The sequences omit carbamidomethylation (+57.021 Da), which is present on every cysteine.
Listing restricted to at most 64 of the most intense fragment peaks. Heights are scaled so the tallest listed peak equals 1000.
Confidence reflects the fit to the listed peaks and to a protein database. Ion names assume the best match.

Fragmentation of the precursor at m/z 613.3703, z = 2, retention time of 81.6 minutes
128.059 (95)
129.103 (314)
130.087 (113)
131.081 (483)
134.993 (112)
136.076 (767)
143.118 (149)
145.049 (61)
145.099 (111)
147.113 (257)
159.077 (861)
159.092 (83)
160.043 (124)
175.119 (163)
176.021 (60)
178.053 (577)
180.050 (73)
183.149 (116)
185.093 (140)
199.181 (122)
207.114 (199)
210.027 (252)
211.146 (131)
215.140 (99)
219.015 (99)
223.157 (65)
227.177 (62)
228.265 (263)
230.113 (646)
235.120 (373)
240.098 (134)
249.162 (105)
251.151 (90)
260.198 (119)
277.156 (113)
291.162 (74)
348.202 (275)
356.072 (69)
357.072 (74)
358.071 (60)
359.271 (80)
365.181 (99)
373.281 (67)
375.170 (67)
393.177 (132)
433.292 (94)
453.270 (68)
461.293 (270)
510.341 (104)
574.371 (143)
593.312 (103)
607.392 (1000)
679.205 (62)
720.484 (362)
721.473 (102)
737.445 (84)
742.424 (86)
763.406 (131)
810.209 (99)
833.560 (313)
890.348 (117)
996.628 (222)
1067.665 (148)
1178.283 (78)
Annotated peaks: 147.113 y1; 260.198 y2; 373.281 y3; 510.341 y4; 607.392 y5; 720.484 y6; 833.560 y7; 996.628 y8; 1067.665 y9; 159.077 b2; 230.113 b3; 393.177 b4; 129.103 y1-H2O; 130.087 y1-NH3; 375.170 b4-H2O; 131.081 a2; 365.181 a4; 183.149 internal-LP-CO; 199.181 internal-LL-CO; 211.146 internal-LP; 223.157 internal-HL-CO; 227.177 internal-LL; 235.120 internal-PH; 249.162 internal-YL-CO; 251.151 internal-HL; 277.156 internal-YL; 348.202 internal-LPH; 136.076 immonium Y
Best match: SAAYLLPHLLK [low]; else SAAYLLPHILK [low]

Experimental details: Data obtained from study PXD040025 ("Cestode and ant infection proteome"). Origin (species): Temnothorax nylanderi. enzyme=trypsin. How were the spectra acquired? On Q Exactive HF, using HCD.